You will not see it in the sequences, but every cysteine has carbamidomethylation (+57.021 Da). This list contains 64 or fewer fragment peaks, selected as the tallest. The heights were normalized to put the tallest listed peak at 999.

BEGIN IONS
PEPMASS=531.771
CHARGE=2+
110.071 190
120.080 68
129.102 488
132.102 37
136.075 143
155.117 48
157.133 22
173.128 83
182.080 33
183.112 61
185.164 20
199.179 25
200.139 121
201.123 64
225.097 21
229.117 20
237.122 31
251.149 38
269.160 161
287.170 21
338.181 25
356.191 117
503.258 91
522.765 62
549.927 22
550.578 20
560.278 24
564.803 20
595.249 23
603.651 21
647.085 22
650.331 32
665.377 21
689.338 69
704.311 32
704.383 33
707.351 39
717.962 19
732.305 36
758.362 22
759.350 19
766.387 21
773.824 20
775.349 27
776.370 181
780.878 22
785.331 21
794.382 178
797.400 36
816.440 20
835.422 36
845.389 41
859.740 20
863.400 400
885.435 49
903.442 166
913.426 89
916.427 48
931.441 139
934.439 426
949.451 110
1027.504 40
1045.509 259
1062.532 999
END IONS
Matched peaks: prec 1062.532, y8 934.439, y7 863.400, imm(H) 110.071, y6 776.370, b7 794.382, a8 903.442, y2 269.160, b8 931.441, b2 200.139, y3 356.191, y4 503.258, b8-H2O 913.426, y5 689.338, imm(F) 120.080, prec-H2O²⁺ 522.765, b2-NH3 183.112, y8-H2O 916.427, y7-H2O 845.389, b6 707.351, y2-H2O 251.149, y1 132.102, y3-H2O 338.181, b5 560.278, y6-H2O 758.362, internal-SH 225.097, b3 287.170, a7 766.387
Leading candidate: KASSWFSHL (0.99)
Modifications: none
Formula: C50H71N13O13
Calculated mass: 1061.5294 Da
Explained intensity: 66%
Source protein: Zinc finger protein 736 (ZNF736, B4DX44)
Position in protein: 404-412
Order taken from the database: none

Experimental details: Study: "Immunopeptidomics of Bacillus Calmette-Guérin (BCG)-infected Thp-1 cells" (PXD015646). Recorded for this sample: organism: Homo sapiens infected with Mycobacterium bovis BCG; strain: THP-1; material: macrophage-like cells (PMA-differentiated); treatment: infection with BCG-GFP; extract: HLA class I-bound peptides (W6/32 immunoprecipitation); fraction: pooled odd HPLC fractions. The peptides were not produced by a protease digestion step. Source instrument: Orbitrap Fusion Lumos.